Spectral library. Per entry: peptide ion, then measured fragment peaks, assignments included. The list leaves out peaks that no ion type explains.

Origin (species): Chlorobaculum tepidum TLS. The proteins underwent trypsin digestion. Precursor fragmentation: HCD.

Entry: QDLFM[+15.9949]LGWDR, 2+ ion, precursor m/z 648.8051
- 216.098   95 = a2
- 226.082   410 = b2-H2O
- 227.066   134 = b2-NH3
- 244.092   468 = b2
- 244.107   48 = int. GW
- 273.119   68 = y2-NH3
- 290.145   136 = y2
- 295.110   76 = int. FM[+15.9949]
- 339.166   160 = b3-H2O
- 340.150   157 = b3-NH3
- 357.177   208 = b3
- 438.721   89 = y7-CH4SO 2+
- 470.722   48 = y7 2+
- 476.225   146 = y3
- 486.236   47 = b4-H2O
- 487.218   324 = b4-NH3
- 533.246   999 = y4
- 634.254   121 = b5-NH3
- 639.800   487 = precursor-H2O 2+
- 646.330   891 = y5
- 729.367   616 = y6-CH4SO
- 793.365   588 = y6
- 876.435   691 = y7-CH4SO
- 940.433   438 = y7
- 989.519   418 = y8-CH4SO
- 1053.516   225 = y8
- 1104.545   139 = y9-CH4SO
- 1168.547   106 = y9
P(correct): 99%

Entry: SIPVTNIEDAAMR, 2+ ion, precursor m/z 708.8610
- 197.128   410 = int. PV
- 201.123   160 = b2
- 216.097   92 = int. TN
- 298.176   131 = b3
- 315.167   74 = int. VTN
- 412.221   81 = int. PVTN
- 448.233   290 = y4
- 563.260   149 = y5
- 599.799   132 = y11-H2O 2+
- 608.803   253 = y11 2+
- 692.303   288 = y6
- 805.384   135 = y7
- 919.427   266 = y8
- 1020.478   999 = y9
- 1119.550   118 = y10
- 1216.600   490 = y11
P(correct): 99%

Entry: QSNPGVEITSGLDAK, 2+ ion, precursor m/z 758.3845
- 198.087   322 = b2-H2O
- 199.071   307 = b2-NH3
- 212.103   94 = int. NP
- 216.098   426 = b2
- 218.150   417 = y2
- 254.150   206 = int. PGV
- 286.139   99 = int. GVE
- 312.130   254 = b3-H2O
- 313.114   171 = b3-NH3
- 330.141   229 = b3
- 333.177   239 = y3
- 383.193   390 = int. PGVE
- 410.167   127 = b4-NH3
- 467.189   214 = b5-NH3
- 496.278   97 = int. PGVEI
- 503.282   245 = y5
- 590.315   312 = y6
- 593.819   164 = y12 2+
- 691.362   677 = y7
- 749.381   162 = precursor-H2O 2+
- 804.446   379 = y8
- 915.477   202 = y9-H2O
- 933.488   771 = y9
- 1032.557   202 = y10
- 1089.577   400 = y11
- 1168.620   99 = y12-H2O
- 1186.631   999 = y12
- 1280.614   99 = b13-H2O
- 1300.675   92 = y13
P(correct): 99%

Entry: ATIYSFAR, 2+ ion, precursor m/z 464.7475
- 187.144   117 = int. TI-CO
- 197.128   47 = int. TI-H2O
- 215.138   62 = int. TI
- 229.129   57 = y2-NH3
- 235.107   36 = int. SF
- 246.155   34 = y2
- 268.165   131 = b3-H2O
- 376.196   45 = y3-NH3
- 393.224   54 = y3
- 462.250   27 = y4-H2O
- 480.256   456 = y4
- 625.309   69 = y5-H2O
- 643.320   999 = y5
- 756.404   390 = y6
P(correct): 99%

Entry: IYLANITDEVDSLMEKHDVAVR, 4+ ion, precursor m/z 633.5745
- 185.128   143 = int. LA
- 186.087   211 = int. AN
- 201.123   140 = int. SL
- 217.082   165 = int. TD
- 245.076   151 = int. DE
- 249.160   999 = a2
- 277.155   594 = b2
- 299.171   299 = int. LAN
- 346.124   121 = int. TDE
- 390.238   99 = b3
- 444.293   300 = y4
- 542.782   162 = y9 2+
- 559.320   214 = y5
- 575.319   151 = b5
- 599.323   104 = y10 2+
- 642.840   333 = y11 2+
- 696.379   514 = y6
- 700.353   524 = y12 2+
- 749.887   252 = y13 2+
- 814.409   239 = y14 2+
- 824.473   279 = y7
- 871.922   424 = y15 2+
- 913.440   98 = y16-H2O 2+
- 922.445   841 = y16 2+
- 953.516   313 = y8
- 978.988   161 = y17 2+
- 1036.007   129 = y18 2+
- 1084.555   370 = y9
- 1399.699   180 = y12
P(correct): 99%